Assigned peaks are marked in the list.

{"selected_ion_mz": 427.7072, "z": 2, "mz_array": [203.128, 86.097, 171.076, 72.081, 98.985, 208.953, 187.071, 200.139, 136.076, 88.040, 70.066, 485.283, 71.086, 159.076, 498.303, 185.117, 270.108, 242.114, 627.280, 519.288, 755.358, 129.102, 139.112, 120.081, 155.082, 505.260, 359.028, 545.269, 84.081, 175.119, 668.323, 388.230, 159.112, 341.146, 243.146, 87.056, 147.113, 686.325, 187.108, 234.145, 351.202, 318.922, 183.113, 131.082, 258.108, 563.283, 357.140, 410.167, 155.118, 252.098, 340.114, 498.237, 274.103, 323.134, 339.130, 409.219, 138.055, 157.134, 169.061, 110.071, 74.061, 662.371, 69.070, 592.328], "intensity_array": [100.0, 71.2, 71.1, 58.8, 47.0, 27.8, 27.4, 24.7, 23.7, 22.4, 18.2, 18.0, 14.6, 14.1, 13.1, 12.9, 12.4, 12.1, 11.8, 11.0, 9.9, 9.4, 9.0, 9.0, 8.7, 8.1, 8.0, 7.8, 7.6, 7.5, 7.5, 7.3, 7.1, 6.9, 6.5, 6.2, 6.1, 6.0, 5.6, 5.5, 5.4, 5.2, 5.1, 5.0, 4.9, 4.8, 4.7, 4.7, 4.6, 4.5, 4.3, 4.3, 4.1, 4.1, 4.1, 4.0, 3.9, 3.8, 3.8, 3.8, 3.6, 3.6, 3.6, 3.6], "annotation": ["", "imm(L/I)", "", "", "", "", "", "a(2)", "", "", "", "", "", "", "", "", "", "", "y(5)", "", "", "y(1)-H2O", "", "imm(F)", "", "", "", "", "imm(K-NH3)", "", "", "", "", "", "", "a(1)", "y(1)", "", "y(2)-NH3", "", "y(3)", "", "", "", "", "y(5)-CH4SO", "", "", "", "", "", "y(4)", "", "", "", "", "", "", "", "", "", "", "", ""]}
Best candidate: NIEM[Oxidation]FGK, very high
Calculated monoisotopic mass: 853.4004 Da; Precursor mass error: -0.6 ppm; Explained intensity: 19%; Bonds covered: 4 of 6; Protein: Luciferase-like monooxygenase family protein (NVIE_015060, A0A060HKE5); Species: Nitrososphaera viennensis; Observed mass: 853.400 Da; Order not shown by the fragments: N1-I2, F5-G6

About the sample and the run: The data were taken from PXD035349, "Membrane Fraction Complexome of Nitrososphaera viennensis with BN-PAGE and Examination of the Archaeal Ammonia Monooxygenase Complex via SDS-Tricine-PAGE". Sample species: Nitrososphaera viennensis EN76. The study characterises the membrane protein complexes of the ammonia-oxidizing archaeon Nitrososphaera viennensis to determine the subunit composition of the ammonia monooxygenase (AMO) complex. Membrane proteins from bioreactor-grown cells were separated by blue native PAGE, and gel bands were analysed by proteomics. The main AMO band was further resolved by SDS-Tricine-PAGE, and an AmoC band was digested with trypsin, chymotrypsin or GluC to distinguish AmoC homologs. The sample: strain: EN76; material: membrane fraction; medium: freshwater medium with ammonium chloride and pyruvate; setting: continuous bioreactor culture; extract: n-dodecyl-beta-D-maltoside solubilised membrane proteins, gel bands. The proteins underwent trypsin digestion. Recorded on Q Exactive HF. Fragments with a clear isotope pattern were recalculated as singly charged ions.